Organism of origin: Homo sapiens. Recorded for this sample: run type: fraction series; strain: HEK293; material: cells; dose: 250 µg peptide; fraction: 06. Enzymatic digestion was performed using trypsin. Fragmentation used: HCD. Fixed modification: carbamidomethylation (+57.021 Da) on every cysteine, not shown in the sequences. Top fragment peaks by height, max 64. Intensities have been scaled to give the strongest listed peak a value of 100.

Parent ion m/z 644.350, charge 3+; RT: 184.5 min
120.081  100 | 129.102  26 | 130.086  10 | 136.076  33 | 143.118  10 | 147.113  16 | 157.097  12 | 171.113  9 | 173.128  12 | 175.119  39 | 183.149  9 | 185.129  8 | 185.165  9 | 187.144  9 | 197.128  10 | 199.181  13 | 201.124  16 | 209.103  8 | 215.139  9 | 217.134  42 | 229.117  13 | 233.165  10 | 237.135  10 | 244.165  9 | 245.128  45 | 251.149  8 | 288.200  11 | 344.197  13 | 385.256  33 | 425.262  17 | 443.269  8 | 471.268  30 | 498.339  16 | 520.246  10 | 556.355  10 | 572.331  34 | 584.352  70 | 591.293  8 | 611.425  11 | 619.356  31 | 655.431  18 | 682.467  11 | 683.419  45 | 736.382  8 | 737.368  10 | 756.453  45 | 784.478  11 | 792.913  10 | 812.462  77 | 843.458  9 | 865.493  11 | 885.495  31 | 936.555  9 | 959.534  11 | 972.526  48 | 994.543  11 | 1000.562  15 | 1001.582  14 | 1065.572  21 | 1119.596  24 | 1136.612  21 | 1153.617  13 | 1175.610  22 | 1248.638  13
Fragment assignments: 175.119 [y(1)], 288.200 [y(2)], 425.262 [y(3)], 572.331 [y(4)], 756.453 [y(6)], 885.495 [y(7)], 972.526 [y(8)], 1119.596 [y(9)], 1248.638 [y(10)], 471.268 [b(5)], 584.352 [b(6)], 683.419 [b(7)], 812.462 [b(8)], 959.534 [b(9)], 1175.610 [b(11)], 556.355 [a(6)], 129.102 [GV-CO internal], 157.097 [GV internal], 185.129 [LA internal], 201.124 [VE-CO internal], 229.117 [VE internal], 251.149 [HL internal], 120.081 [F immonium]
Match: RGTGVLVEFSELAFHLR
Reliability: 0.99
Could also be: nothing close
Formula: C88H139N25O24; Monoisotopic mass: 1930.0425 Da; Explained intensity: 54%; Source protein: ATP-dependent DNA helicase Q4 (RECQL4, O94761); Taxon: Homo sapiens; Precursor neutral mass: 1930.028 Da